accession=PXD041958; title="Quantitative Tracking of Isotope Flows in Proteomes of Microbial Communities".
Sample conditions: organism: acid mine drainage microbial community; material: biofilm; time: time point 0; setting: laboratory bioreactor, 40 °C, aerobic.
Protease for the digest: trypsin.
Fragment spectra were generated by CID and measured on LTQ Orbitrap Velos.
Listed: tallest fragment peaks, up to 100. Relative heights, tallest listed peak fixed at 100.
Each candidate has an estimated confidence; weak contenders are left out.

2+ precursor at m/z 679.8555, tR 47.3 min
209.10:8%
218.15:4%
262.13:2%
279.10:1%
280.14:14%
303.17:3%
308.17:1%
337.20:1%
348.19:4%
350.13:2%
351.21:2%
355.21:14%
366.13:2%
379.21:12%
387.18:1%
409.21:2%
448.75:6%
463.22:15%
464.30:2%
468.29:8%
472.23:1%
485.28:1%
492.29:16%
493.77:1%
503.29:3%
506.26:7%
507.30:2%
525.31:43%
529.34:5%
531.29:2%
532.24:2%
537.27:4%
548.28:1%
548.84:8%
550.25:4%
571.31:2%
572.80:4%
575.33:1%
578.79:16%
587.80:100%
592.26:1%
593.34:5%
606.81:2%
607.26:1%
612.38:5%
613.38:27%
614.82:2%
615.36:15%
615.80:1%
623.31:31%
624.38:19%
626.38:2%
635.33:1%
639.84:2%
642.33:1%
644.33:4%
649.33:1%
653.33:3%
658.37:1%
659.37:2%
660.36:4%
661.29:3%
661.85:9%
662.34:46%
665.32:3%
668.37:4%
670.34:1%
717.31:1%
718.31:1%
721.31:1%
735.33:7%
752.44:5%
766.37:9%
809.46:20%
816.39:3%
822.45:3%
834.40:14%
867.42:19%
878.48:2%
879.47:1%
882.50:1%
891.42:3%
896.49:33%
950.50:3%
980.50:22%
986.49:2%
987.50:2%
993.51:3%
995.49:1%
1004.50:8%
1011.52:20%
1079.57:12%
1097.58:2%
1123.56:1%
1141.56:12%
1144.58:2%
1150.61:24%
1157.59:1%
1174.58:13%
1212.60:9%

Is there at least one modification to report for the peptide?
Nope.

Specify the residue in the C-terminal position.
K, that is, lysine.

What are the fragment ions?
y2 +AK: 218.15
y3 +H: 355.21
y4 +L: 468.29
y5 +G: 525.31
y6 +V: 624.38
y7 +Q: 752.44
y8 +G: 809.46
y9 +S: 896.49
y9++: 448.75
y10 +D: 1011.52
y10++: 506.26
y11 +Y: 1174.58
y11++: 587.80
y12++ +A: 623.31
b3 +IAY: 348.19
b4 +D: 463.22
b5 +S: 550.25
b7 +GQ: 735.33
b8 +V: 834.40
b9 +G: 891.42
b10 +L: 1004.50
b11 +H: 1141.56
b12 +A: 1212.60
b12++: 606.81
y3-H2O: 337.20
y9-H2O: 878.48
y9-NH3: 879.47
y10-H2O: 993.51
y11-H2O++: 578.79
b5-H2O: 532.24
b7-NH3: 718.31
b8-H2O: 816.39
b10-H2O: 986.49
b11-H2O: 1123.56
internal HA: 209.10
internal YD: 279.10
internal GLH: 308.17
internal AYD: 350.13
internal YDS: 366.13
internal GLHA: 379.21
b10-H2O M+1: 987.50

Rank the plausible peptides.
IAYDSGQVGLHAK [99%]

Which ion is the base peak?
m/z 587.80 is labelled y11++, which refers to the last 11 residues (YDSGQVGLHAK), charge 2+.

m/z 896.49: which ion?
For m/z 896.49, the assignment is y9: the last 9 residues (SGQVGLHAK), charge 1+.

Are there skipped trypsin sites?
None present.